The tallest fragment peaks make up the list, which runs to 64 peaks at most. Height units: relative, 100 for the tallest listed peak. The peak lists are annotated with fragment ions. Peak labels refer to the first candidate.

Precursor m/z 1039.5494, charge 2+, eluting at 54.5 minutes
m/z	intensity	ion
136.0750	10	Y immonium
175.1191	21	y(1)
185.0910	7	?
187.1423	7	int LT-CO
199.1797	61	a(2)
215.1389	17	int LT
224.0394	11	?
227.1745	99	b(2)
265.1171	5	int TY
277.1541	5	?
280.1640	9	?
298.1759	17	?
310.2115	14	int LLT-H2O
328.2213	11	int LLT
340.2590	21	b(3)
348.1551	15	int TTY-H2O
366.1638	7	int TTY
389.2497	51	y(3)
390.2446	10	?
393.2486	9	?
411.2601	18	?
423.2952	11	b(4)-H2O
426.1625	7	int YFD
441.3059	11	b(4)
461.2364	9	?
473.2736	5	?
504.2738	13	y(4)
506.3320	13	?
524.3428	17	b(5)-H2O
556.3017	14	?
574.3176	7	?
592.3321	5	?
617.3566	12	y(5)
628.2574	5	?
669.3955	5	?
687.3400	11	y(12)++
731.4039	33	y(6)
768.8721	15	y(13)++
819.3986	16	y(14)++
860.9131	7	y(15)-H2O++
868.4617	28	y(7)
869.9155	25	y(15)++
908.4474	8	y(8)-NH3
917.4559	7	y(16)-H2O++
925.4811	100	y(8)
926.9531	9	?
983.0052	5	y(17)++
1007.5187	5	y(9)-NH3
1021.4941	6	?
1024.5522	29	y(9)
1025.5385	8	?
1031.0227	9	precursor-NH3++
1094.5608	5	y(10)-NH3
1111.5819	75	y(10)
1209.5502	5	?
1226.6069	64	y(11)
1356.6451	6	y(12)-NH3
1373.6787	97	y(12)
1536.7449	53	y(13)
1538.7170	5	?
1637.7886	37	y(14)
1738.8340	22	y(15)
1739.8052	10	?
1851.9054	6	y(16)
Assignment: LLLTTYFDSVGHNLDTLR
Est. probability: 50%
Alternative assignments: LLLTTYFDSVGHNLDTIR - 50%
Observed mass: 2077.084 Da

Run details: The sample was digested using trypsin. For these measurements the instrument was Q Exactive HF.